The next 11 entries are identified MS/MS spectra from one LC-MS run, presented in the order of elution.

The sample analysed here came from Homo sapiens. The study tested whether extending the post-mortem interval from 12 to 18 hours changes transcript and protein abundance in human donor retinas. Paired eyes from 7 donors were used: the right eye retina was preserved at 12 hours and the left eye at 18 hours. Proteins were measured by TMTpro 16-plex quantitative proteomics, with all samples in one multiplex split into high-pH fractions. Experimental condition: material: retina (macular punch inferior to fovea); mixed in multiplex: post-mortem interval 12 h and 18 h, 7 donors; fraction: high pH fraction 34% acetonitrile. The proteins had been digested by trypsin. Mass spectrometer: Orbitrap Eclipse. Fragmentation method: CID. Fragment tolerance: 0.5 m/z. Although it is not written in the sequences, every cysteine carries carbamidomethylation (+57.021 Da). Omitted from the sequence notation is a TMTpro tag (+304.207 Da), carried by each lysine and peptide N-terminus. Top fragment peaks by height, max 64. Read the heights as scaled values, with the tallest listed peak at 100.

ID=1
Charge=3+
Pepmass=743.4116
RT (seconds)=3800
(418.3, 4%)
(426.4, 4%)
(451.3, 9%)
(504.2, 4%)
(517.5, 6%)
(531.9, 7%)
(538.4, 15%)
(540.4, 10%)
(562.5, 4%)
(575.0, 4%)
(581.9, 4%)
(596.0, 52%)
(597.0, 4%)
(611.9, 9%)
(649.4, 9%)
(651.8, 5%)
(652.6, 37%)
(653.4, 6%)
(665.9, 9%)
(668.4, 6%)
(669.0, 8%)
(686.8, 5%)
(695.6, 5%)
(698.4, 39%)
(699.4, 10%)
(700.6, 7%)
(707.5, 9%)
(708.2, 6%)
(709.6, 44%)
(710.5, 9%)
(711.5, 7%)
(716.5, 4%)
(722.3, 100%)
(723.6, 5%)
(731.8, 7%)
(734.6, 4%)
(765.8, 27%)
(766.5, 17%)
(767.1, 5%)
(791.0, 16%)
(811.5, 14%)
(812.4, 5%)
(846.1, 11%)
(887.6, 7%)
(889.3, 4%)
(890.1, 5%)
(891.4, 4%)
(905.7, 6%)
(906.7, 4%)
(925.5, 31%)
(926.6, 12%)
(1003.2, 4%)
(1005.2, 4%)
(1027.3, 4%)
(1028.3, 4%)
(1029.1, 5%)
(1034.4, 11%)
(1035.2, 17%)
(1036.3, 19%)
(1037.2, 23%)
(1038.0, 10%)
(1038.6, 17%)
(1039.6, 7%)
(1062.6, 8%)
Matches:
#1 IALYCHQLNICSK | 99%
Mods: only the fixed ones | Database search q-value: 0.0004 | Stretches of unproven order: A2-H6, L8-N9
Matched peaks:
* 418.3 = b1
* 451.3 = y1
* 531.9 = b6++
* 538.4 = y2
* 596.0 = b7++
* 652.6 = y8++ or b8++
* 698.4 = y3
* 699.4 = y3 isotope
* 709.6 = b9++
* 765.8 = b10++
* 811.5 = y4
* 812.4 = y4 isotope
* 846.1 = b11++
* 925.5 = y5 or b5
* 1038.6 = y6
* 1039.6 = y6 isotope
* 1062.6 = b6

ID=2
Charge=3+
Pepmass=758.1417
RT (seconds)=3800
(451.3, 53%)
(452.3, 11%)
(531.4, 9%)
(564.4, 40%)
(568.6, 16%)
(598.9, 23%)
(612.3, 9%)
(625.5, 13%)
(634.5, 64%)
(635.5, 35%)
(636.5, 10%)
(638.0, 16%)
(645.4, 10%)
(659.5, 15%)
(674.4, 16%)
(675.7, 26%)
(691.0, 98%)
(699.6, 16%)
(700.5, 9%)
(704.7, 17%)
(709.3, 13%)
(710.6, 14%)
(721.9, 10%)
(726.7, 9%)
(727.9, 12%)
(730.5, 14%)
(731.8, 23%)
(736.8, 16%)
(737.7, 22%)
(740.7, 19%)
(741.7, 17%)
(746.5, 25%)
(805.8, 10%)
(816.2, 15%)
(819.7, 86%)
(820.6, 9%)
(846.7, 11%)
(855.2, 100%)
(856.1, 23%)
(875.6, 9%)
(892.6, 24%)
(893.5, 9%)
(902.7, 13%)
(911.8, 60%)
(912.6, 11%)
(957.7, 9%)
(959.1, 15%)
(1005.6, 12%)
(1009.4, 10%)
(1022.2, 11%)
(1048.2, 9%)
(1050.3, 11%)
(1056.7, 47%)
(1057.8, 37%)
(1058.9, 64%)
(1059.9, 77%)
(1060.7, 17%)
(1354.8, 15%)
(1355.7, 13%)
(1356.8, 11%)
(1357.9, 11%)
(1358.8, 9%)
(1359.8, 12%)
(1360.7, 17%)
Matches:
#1 KISGTTALQEALK | 99%
Mods: only the fixed ones | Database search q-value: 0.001 | Stretches of unproven order: I2-T6, Q9-E10
Matched peaks:
* 451.3 = y1
* 452.3 = y1 isotope
* 564.4 = y2
* 598.9 = b6++
* 625.5 = b7-H2O++
* 634.5 = b7++
* 635.5 = y3
* 636.5 = y3 isotope
* 691.0 = b8++
* 737.7 = b1
* 819.7 = b10++
* 855.2 = b11++
* 892.6 = y5
* 893.5 = y5 isotope
* 902.7 = b12-H2O++
* 911.8 = b12++
* 1005.6 = y6

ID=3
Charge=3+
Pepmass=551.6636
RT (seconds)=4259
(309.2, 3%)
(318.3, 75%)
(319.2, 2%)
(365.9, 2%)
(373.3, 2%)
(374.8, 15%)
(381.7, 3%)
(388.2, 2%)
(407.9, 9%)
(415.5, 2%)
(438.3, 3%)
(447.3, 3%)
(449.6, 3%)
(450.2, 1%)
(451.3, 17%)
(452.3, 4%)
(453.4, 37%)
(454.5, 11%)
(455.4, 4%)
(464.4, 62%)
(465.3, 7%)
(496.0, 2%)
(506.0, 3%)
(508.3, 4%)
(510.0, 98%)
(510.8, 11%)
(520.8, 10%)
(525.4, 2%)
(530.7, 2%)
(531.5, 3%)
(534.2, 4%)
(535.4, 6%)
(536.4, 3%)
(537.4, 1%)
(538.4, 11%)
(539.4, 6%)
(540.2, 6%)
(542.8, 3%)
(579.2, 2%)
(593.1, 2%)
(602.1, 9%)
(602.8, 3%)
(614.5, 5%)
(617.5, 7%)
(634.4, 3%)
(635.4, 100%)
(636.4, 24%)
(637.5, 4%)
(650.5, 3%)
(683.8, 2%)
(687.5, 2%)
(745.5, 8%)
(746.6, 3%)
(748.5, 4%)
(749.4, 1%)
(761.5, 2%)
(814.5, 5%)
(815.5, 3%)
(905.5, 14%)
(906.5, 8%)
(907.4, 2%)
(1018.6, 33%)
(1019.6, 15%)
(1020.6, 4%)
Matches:
#1 VMPICLPSK | 99%
Mods: only the fixed ones | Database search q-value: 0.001 | Stretches of unproven order: V1-M2, P3-I4
Matched peaks:
* 318.3 = y3++
* 373.3 = b4++
* 374.8 = y4++
* 451.3 = y1
* 452.3 = y1 isotope
* 453.4 = b5++
* 510.0 = b6++
* 535.4 = b2
* 538.4 = y2
* 602.1 = b8++
* 614.5 = b3-H2O
* 635.4 = y3
* 636.4 = y3 isotope
* 745.5 = b4
* 746.6 = b4 isotope
* 748.5 = y4
* 749.4 = y4 isotope
* 905.5 = b5
* 906.5 = b5 isotope
* 1018.6 = b6
* 1019.6 = b6 isotope

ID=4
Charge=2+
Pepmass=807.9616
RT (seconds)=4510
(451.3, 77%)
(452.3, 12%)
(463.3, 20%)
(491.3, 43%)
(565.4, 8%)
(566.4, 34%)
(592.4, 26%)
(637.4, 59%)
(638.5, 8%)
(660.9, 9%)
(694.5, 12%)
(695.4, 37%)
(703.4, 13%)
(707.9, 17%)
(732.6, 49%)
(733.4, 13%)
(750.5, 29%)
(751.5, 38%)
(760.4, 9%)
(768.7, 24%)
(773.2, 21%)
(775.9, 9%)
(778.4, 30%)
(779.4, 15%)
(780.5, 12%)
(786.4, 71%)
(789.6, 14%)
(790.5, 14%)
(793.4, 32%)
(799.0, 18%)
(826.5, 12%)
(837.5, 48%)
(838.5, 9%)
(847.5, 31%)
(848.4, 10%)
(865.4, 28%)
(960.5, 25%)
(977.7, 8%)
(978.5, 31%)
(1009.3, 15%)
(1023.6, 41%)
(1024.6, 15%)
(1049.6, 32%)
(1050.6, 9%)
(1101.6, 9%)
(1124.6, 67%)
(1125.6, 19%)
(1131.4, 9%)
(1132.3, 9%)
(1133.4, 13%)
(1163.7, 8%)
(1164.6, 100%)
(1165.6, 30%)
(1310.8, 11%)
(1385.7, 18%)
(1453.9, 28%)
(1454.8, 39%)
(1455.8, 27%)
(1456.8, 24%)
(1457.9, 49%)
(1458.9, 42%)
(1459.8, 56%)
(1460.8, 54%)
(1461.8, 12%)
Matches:
#1 WTWSIADK | 99%
Mods: only the fixed ones | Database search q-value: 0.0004 | Stretches of unproven order: none
Matched peaks:
* 451.3 = y1
* 452.3 = y1 isotope
* 463.3 = a1
* 491.3 = b1
* 566.4 = y2
* 592.4 = b2
* 637.4 = y3
* 638.5 = y3 isotope
* 750.5 = y4 or a3
* 760.4 = b3-H2O
* 778.4 = b3
* 779.4 = b3 isotope
* 799.0 = precursor-H2O++
* 837.5 = y5
* 838.5 = y5 isotope
* 847.5 = b4-H2O
* 848.4 = b4-H2O isotope
* 865.4 = b4
* 960.5 = b5-H2O
* 978.5 = b5
* 1023.6 = y6
* 1024.6 = y6 isotope
* 1049.6 = b6
* 1050.6 = b6 isotope
* 1124.6 = y7
* 1125.6 = y7 isotope
* 1164.6 = b7
* 1165.6 = b7 isotope

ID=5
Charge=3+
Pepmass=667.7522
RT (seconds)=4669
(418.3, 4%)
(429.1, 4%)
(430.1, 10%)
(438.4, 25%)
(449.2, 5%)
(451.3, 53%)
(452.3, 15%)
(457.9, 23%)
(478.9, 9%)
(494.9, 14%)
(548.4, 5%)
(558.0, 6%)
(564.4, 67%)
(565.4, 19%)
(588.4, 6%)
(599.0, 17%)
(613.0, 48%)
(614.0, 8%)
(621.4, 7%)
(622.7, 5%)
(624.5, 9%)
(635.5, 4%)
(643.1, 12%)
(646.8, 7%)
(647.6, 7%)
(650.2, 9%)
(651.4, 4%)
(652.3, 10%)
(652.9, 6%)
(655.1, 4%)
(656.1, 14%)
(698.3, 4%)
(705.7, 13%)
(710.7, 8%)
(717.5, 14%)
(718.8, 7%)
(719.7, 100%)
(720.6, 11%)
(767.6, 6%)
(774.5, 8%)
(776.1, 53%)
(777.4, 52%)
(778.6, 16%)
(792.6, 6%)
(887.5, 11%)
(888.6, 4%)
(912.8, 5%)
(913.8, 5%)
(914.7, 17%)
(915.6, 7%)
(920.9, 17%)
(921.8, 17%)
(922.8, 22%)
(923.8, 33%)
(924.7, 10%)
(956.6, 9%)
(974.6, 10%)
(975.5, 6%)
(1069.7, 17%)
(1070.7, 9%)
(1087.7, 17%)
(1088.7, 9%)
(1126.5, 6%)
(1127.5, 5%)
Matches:
#1 LGIEGLSLHNVLK | 99%
Mods: only the fixed ones | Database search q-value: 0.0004 | Stretches of unproven order: G2-I3, N10-V11
Matched peaks:
* 418.3 = b1
* 451.3 = y1
* 452.3 = y1 isotope
* 457.9 = y5++
* 478.9 = b7-H2O++
* 558.0 = y7++
* 564.4 = y2
* 565.4 = y2 isotope
* 588.4 = b3
* 613.0 = b9++
* 643.1 = y9++
* 717.5 = b4
* 719.7 = b11++
* 774.5 = b5
* 776.1 = b12++
* 777.4 = y4
* 778.6 = y4 isotope
* 792.6 = y12++
* 887.5 = b6
* 888.6 = b6 isotope
* 914.7 = y5
* 915.6 = y5 isotope
* 956.6 = b7-H2O
* 974.6 = b7
* 975.5 = b7 isotope
* 1069.7 = b8-H2O
* 1070.7 = b8-H2O isotope
* 1087.7 = b8
* 1088.7 = b8 isotope

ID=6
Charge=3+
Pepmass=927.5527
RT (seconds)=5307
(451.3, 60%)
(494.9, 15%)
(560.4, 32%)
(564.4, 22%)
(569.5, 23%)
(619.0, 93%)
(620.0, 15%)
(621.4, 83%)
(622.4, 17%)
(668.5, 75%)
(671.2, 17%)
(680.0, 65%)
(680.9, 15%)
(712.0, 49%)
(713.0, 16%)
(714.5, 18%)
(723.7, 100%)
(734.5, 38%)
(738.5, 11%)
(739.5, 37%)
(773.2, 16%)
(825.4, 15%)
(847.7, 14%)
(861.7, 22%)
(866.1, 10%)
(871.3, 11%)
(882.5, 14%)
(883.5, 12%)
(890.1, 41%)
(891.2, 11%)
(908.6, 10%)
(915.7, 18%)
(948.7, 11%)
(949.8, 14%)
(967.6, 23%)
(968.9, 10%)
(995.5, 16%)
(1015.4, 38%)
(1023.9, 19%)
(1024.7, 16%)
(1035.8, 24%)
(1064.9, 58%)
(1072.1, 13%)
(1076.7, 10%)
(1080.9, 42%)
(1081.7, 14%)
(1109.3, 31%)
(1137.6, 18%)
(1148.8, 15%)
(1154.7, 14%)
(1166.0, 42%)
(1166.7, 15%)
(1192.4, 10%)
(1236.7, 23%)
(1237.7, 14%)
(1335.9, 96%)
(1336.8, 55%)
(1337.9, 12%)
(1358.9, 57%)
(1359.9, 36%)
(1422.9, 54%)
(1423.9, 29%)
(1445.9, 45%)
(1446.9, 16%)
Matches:
#1 YTVAPTSLVVSPGQQTLLGLK | 99%
Mods: only the fixed ones | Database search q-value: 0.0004 | Stretches of unproven order: Y1-A4, P5-L8, P12-Q14
Matched peaks:
* 451.3 = y1
* 564.4 = y2
* 569.5 = b2 or b8++
* 621.4 = y3
* 622.4 = y3 isotope
* 668.5 = b10++ or b3
* 680.0 = y10++
* 712.0 = b11++
* 714.5 = y11-H2O++
* 723.7 = y11++
* 734.5 = y4
* 739.5 = b4
* 773.2 = y12++
* 847.7 = y5
* 948.7 = y6
* 967.6 = b16++
* 1015.4 = b17-H2O++
* 1076.7 = y7
* 1080.9 = b18++
* 1109.3 = b19++
* 1137.6 = b8
* 1166.0 = b20++
* 1236.7 = b9
* 1237.7 = b9 isotope
* 1335.9 = b10
* 1336.8 = b10 isotope
* 1358.9 = y10
* 1359.9 = y10 isotope
* 1422.9 = b11
* 1423.9 = b11 isotope
* 1445.9 = y11
* 1446.9 = y11 isotope

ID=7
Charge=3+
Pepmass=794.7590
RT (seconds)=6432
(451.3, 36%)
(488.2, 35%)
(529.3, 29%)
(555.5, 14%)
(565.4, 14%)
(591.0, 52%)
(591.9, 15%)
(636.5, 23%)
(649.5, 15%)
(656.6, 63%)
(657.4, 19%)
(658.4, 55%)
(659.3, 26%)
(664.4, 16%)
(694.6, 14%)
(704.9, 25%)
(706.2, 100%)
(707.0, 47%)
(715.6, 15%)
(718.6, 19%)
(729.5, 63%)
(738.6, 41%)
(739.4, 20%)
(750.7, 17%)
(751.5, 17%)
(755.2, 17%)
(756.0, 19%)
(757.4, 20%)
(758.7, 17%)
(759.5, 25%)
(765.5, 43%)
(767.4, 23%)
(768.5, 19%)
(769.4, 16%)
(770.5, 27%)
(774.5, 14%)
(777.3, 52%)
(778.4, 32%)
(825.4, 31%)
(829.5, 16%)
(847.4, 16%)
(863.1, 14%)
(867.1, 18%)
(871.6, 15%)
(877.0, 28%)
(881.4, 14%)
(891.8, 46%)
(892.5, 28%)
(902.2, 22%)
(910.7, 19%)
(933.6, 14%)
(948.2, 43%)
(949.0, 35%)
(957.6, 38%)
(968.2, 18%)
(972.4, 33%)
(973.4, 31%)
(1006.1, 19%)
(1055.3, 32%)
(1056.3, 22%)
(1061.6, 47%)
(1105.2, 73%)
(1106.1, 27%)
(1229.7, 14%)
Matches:
#1 YMASGPVVAMVWQGLDVVR | 90%
Mods: only the fixed ones | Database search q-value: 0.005 | Stretches of unproven order: Y1-S4, G5-A9, W12-Q13, D16-V17, V18-R19
Matched peaks:
* 488.2 = y4
* 591.0 = b9++
* 656.6 = b10++
* 658.4 = y6
* 659.3 = y6 isotope
* 706.2 = b11++
* 739.4 = b4-H2O
* 757.4 = b4
* 863.1 = b13++
* 891.8 = b14++
* 948.2 = b15++
* 972.4 = y8
* 1055.3 = b17++

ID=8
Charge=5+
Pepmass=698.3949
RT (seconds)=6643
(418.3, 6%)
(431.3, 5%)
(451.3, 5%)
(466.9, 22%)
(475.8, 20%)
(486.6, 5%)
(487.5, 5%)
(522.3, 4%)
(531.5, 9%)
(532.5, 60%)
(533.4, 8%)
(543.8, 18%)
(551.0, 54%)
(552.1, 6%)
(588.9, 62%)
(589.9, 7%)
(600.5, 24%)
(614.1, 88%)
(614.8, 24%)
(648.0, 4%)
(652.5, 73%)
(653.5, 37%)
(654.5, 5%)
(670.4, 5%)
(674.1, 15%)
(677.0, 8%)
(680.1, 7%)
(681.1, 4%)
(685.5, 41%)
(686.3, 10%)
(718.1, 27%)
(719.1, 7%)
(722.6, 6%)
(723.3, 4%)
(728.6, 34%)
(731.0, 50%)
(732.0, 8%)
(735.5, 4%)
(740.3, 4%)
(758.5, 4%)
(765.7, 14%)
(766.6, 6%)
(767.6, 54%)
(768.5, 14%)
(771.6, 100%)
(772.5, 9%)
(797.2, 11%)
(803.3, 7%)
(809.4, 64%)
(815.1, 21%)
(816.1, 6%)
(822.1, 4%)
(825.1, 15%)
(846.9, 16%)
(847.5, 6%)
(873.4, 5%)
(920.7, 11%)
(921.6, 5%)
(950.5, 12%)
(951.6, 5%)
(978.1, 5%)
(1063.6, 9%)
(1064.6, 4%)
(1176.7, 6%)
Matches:
#1 IIGFGSALLEEVDPNPANFVGAGIIHTK | 99%
Mods: only the fixed ones | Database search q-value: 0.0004 | Stretches of unproven order: G3-F4, G5-A7, P14-N15, P16-A17, G21-T27
Matched peaks:
* 418.3 = b1
* 451.3 = y1
* 475.8 = b7++
* 531.5 = b2
* 532.5 = b8++
* 551.0 = y8++
* 600.5 = y9++
* 614.1 = y15+++
* 652.5 = y16+++
* 674.1 = y10++
* 685.5 = y17+++
* 718.1 = b11++
* 728.6 = y18+++
* 731.0 = y11++
* 735.5 = b4
* 767.6 = b12++
* 771.6 = y19+++
* 809.4 = y20+++
* 815.1 = y13++
* 825.1 = b13++
* 846.9 = y21+++
* 920.7 = y15++
* 950.5 = b7
* 951.6 = b7 isotope
* 978.1 = y16++
* 1063.6 = b8
* 1064.6 = b8 isotope
* 1176.7 = b9

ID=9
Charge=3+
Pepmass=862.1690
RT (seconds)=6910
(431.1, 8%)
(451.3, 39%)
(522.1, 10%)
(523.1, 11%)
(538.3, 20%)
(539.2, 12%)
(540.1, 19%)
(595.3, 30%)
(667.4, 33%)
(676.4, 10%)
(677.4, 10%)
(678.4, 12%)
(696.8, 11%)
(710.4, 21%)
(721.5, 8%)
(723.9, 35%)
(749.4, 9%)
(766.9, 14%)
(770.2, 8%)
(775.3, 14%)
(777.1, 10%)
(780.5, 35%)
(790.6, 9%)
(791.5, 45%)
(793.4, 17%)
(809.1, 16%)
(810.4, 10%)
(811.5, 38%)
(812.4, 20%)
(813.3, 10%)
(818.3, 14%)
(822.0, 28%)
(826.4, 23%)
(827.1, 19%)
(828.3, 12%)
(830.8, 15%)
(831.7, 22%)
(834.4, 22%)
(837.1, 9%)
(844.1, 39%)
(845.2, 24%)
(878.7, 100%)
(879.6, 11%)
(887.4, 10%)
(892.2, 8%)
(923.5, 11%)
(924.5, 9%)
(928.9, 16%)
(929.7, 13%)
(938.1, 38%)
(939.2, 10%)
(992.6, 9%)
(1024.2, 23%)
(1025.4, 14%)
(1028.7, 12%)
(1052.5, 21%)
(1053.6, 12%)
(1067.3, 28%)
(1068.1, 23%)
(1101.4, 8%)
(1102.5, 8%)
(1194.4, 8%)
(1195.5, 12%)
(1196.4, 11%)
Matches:
#1 NPFFLEPAIIITITDGSK | 99%
Mods: only the fixed ones | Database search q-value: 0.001 | Stretches of unproven order: N1-F4, P7-I9, T12-I13
Matched peaks:
* 451.3 = y1
* 538.3 = y2
* 595.3 = y3
* 667.4 = b9++
* 710.4 = y4
* 723.9 = b10++
* 766.9 = y12++
* 780.5 = b11++
* 793.4 = b4-NH3 or y5-H2O
* 810.4 = b4
* 811.5 = y5
* 812.4 = y5 isotope
* 831.7 = y13++
* 878.7 = b13-H2O++
* 923.5 = b5
* 938.1 = b14++
* 1024.2 = b16++
* 1052.5 = b6
* 1053.6 = b6 isotope

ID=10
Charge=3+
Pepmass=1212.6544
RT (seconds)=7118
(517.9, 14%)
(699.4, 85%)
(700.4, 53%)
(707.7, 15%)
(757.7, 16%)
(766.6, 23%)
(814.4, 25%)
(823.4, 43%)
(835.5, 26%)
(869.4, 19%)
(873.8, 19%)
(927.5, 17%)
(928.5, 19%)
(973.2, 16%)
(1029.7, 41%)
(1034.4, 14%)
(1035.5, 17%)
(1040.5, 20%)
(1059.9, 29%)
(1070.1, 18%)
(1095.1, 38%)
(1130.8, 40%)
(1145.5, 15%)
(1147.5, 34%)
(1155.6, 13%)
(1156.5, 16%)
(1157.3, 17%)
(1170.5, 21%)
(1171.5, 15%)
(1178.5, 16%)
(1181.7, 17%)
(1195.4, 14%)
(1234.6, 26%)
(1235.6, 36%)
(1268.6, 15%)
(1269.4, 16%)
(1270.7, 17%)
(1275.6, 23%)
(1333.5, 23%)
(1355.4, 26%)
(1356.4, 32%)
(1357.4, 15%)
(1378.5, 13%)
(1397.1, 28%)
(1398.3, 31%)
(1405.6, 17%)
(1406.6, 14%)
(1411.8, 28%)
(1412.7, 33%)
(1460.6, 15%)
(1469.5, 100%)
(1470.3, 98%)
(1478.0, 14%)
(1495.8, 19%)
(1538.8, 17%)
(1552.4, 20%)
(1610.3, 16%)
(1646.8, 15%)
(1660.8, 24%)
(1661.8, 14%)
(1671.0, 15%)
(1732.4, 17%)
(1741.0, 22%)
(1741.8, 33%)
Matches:
#1 DDISVEALQEQLTSVVQEIGHLIDPIATAAR | 90%
Mods: only the fixed ones | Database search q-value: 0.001 | Stretches of unproven order: D1-A7, E10-L12, T13-I19, G20-H21, P25-A27, A29-R31
Matched peaks:
* 517.9 = b7++
* 699.4 = y7
* 814.4 = y8
* 823.4 = b12++
* 927.5 = y9
* 1034.4 = b7
* 1040.5 = y10
* 1147.5 = b8
* 1234.6 = y12
* 1275.6 = b9
* 1355.4 = b22++
* 1411.8 = b23++
* 1469.5 = b24++
* 1610.3 = b27++
* 1660.8 = b28++

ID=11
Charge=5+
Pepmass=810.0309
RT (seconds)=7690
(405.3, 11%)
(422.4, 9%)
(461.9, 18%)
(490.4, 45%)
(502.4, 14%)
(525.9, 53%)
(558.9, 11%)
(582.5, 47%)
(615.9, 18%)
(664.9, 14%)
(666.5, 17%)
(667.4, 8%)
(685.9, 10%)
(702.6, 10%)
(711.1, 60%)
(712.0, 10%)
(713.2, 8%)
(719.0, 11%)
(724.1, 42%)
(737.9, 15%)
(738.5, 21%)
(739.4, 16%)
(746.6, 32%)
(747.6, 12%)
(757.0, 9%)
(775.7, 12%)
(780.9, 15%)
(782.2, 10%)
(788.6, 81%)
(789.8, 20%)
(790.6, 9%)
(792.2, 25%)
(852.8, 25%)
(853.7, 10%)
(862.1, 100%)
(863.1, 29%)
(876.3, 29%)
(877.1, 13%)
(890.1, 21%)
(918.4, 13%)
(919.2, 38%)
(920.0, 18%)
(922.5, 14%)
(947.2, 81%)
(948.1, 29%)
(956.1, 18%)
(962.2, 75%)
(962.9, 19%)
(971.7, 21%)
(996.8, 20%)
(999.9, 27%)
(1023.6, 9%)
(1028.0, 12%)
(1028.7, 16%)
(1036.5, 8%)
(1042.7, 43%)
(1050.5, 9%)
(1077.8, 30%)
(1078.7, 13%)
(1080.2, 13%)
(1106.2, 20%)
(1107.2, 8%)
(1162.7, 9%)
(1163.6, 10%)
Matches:
#1 FQSAAIGALQEASEAYLVGLFEDTNLCAIHAK | 99%
Mods: only the fixed ones | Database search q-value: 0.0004 | Stretches of unproven order: F1-A4, A5-I6, S13-Y16, T24-L26, C27-K32
Matched peaks:
* 490.4 = b7++
* 502.4 = y6++
* 582.5 = b9++
* 666.5 = y9++
* 711.1 = b11++
* 724.1 = y10++
* 738.5 = b4
* 746.6 = b12++
* 788.6 = y11++
* 862.1 = y12++
* 919.2 = y22+++
* 922.5 = b6
* 947.2 = y14++
* 962.2 = y23+++
* 971.7 = b16++
* 996.8 = y15++
* 1028.0 = b17++
* 1042.7 = y26+++
* 1050.5 = b8
* 1077.8 = b18++
* 1106.2 = b19++
* 1162.7 = b20++
* 1163.6 = b9